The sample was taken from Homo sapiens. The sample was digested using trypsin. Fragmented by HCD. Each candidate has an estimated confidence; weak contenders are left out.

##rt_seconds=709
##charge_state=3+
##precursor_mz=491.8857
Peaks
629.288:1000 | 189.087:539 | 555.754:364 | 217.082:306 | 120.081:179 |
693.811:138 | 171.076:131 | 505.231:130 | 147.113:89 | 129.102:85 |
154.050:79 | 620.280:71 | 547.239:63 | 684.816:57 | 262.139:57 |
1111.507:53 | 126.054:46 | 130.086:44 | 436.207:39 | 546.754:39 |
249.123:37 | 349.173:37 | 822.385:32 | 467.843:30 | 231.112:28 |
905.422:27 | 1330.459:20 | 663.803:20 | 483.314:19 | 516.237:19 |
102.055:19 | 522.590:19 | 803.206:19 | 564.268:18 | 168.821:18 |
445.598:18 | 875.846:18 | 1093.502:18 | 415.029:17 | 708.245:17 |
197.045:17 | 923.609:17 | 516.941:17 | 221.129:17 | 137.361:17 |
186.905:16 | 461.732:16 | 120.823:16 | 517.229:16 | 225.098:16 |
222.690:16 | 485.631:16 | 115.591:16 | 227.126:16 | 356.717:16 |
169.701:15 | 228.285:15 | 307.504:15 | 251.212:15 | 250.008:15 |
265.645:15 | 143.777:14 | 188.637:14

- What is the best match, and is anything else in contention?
  SEFTSRDSQSSDK
Certainty: 99%

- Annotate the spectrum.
  102.055 imm(E), 120.081 imm(F), 129.102 y1-18, 130.086 y1-17, 147.113 y1, 189.087 a2, 217.082 b2, 221.129 FT-28 internal, 231.112 FT-18 internal, 249.123 FT internal, 262.139 y2, 349.173 y3, 436.207 y4, 505.231 y9(2+), 546.754 y10-18(2+), 547.239 y5-17, 555.754 y10(2+), 564.268 y5, 620.280 y11-18(2+), 629.288 y11(2+), 693.811 y12(2+)

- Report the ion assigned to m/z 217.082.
  For m/z 217.082, the assignment is b2: the first 2 residues (SE), charge 1+.